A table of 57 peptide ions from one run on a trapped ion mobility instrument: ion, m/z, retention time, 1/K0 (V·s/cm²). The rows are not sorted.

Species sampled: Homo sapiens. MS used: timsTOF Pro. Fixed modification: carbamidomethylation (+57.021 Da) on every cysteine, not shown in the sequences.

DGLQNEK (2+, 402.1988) RT 2.0 min; 1/K0 = 0.771
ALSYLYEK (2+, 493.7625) RT 40.7 min; 1/K0 = 0.854
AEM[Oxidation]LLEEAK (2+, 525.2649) RT 32.4 min; 1/K0 = 0.871
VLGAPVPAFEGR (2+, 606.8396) RT 56.9 min; 1/K0 = 0.908
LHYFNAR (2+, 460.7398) RT 23.4 min; 1/K0 = 0.848
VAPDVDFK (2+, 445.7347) RT 37.0 min; 1/K0 = 0.792
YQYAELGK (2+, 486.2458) RT 31.9 min; 1/K0 = 0.857
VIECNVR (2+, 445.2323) RT 19.2 min; 1/K0 = 0.808
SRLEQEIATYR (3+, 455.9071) RT 38.1 min; 1/K0 = 0.766
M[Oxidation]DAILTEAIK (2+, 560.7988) RT 49.8 min; 1/K0 = 0.878
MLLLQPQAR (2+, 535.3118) RT 49.5 min; 1/K0 = 0.886
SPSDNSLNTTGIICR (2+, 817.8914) RT 46.3 min; 1/K0 = 1.033
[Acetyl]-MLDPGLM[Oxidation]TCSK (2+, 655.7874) RT 37.6 min; 1/K0 = 0.941
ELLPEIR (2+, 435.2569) RT 52.3 min; 1/K0 = 0.811
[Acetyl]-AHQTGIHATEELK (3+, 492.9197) RT 28.7 min; 1/K0 = 0.852
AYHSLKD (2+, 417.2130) RT 0.3 min; 1/K0 = 0.783
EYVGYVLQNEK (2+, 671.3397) RT 46.3 min; 1/K0 = 0.978
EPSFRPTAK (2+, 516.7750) RT 20.1 min; 1/K0 = 0.839
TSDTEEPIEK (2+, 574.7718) RT 20.2 min; 1/K0 = 0.879
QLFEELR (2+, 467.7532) RT 48.5 min; 1/K0 = 0.849
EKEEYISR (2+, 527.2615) RT 14.8 min; 1/K0 = 0.847
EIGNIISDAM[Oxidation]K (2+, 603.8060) RT 46.1 min; 1/K0 = 0.918
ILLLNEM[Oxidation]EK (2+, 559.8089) RT 47.9 min; 1/K0 = 0.920
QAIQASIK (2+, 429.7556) RT 24.4 min; 1/K0 = 0.810
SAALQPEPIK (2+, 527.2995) RT 33.3 min; 1/K0 = 0.831
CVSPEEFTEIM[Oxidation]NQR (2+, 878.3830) RT 52.5 min; 1/K0 = 1.067
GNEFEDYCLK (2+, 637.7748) RT 46.1 min; 1/K0 = 0.943
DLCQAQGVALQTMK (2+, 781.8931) RT 53.1 min; 1/K0 = 1.030
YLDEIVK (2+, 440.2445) RT 42.2 min; 1/K0 = 0.818
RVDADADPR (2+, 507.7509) RT 9.3 min; 1/K0 = 0.869
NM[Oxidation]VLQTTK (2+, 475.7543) RT 16.8 min; 1/K0 = 0.844
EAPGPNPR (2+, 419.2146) RT 9.9 min; 1/K0 = 0.767
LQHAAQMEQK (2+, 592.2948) RT 9.1 min; 1/K0 = 0.893
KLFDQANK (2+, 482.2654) RT 17.2 min; 1/K0 = 0.854
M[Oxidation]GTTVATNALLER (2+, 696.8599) RT 45.0 min; 1/K0 = 0.991
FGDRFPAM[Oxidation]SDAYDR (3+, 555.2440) RT 39.2 min; 1/K0 = 0.778
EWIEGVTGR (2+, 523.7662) RT 45.7 min; 1/K0 = 0.850
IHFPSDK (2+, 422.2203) RT 23.7 min; 1/K0 = 0.779
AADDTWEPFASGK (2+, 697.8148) RT 53.8 min; 1/K0 = 0.951
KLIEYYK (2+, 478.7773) RT 27.5 min; 1/K0 = 0.856
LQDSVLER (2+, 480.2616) RT 32.0 min; 1/K0 = 0.852
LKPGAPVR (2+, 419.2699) RT 16.0 min; 1/K0 = 0.789
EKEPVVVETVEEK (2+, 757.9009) RT 35.8 min; 1/K0 = 1.015
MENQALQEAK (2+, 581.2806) RT 23.0 min; 1/K0 = 0.917
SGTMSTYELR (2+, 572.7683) RT 34.8 min; 1/K0 = 0.907
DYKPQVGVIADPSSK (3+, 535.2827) RT 43.2 min; 1/K0 = 0.826
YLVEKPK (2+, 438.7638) RT 18.9 min; 1/K0 = 0.816
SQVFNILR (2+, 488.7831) RT 55.2 min; 1/K0 = 0.846
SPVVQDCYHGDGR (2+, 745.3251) RT 23.2 min; 1/K0 = 0.981
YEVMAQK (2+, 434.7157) RT 22.1 min; 1/K0 = 0.791
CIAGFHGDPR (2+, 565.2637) RT 25.9 min; 1/K0 = 0.881
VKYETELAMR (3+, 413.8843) RT 34.3 min; 1/K0 = 0.793
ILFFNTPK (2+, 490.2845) RT 63.9 min; 1/K0 = 0.853
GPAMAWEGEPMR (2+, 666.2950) RT 14.0 min; 1/K0 = 0.925
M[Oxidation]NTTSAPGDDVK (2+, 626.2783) RT 18.0 min; 1/K0 = 0.903
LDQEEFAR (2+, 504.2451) RT 30.5 min; 1/K0 = 0.857
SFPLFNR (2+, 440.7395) RT 55.2 min; 1/K0 = 0.793